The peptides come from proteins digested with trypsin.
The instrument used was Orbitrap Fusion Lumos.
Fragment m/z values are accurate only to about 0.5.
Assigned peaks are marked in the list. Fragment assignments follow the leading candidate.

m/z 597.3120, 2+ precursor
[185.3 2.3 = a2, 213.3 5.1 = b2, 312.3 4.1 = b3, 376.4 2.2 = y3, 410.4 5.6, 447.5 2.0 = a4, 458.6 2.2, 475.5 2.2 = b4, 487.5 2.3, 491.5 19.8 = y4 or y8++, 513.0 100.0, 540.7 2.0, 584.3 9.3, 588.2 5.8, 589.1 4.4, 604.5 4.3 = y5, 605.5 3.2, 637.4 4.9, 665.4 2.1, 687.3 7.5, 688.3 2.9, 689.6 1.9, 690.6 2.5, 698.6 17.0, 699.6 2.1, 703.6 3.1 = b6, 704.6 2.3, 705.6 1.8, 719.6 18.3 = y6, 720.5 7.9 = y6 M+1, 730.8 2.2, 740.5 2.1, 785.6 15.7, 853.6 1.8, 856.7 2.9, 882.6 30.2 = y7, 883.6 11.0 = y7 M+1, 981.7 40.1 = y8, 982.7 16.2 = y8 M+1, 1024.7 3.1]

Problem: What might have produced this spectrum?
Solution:
  LVVYDLDNSR 99%